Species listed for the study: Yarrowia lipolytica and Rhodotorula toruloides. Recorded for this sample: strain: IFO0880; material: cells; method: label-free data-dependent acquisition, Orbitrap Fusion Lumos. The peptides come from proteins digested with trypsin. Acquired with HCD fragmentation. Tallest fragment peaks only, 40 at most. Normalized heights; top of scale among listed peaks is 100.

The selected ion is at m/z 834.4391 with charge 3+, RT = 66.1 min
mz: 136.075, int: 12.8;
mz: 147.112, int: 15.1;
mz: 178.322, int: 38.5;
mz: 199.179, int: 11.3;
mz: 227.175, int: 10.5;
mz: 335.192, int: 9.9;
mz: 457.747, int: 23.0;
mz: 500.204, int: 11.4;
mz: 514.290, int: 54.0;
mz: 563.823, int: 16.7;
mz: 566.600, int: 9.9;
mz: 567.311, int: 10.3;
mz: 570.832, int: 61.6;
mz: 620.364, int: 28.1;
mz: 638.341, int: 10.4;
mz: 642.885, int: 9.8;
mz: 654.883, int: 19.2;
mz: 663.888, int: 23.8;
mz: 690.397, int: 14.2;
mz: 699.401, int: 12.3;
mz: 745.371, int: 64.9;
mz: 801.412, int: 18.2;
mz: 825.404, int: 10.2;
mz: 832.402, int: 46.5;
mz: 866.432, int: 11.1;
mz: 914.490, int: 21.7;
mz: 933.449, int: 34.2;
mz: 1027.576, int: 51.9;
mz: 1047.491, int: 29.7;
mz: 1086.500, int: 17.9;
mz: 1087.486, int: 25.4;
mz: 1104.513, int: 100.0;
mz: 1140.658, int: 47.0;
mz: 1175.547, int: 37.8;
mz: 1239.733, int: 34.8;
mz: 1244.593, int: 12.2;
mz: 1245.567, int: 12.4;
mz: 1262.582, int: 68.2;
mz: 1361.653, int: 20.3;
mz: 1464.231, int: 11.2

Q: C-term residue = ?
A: K (lysine).

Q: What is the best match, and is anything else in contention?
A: MKHVAAYLLLVSAGNTSPSAEDVK
Posterior probability: 99%

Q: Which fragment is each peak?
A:
m/z 147.112: y(1)+ +K
m/z 745.371: y(7)+
m/z 832.402: y(8)+ +S
m/z 933.449: y(9)+ +T
m/z 1047.491: y(10)+ +N
m/z 1104.513: y(11)+ +G
m/z 1175.547: y(12)+ +A
m/z 1262.582: y(13)+ +S
m/z 1361.653: y(14)+ +V
m/z 567.311: b(5)+
m/z 638.341: b(6)+ +A
m/z 801.412: b(7)+ +Y
m/z 914.490: b(8)+ +L
m/z 457.747: b(8)++
m/z 1027.576: b(9)+ +L
m/z 514.290: b(9)++
m/z 1140.658: b(10)+ +L
m/z 570.832: b(10)++
m/z 1239.733: b(11)+ +V
m/z 620.364: b(11)++
m/z 663.888: b(12)++ +S
m/z 699.401: b(13)++ +A
m/z 1086.500: y(11)-H2O+
m/z 1087.486: y(11)-NH3+
m/z 1245.567: y(13)-NH3+
m/z 654.883: b(12)-H2O++
m/z 690.397: b(13)-H2O++
m/z 199.179: internal LL-CO
m/z 227.175: internal LL
m/z 136.075: immonium Y

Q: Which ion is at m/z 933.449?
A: The ion y(9)+ accounts for m/z 933.449: the last 9 residues (TSPSAEDVK), charge 1+.

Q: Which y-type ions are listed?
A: y1, y7, y8, y9, y10, y11, y12, y13 and y14.

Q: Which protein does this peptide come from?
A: RHTO0S16e00518g1_1 (RHTO0S_16e00518g, A0A061BFD0, Rhodotorula toruloides), residues 1 to 24 (other genes whose proteins hold it: 2).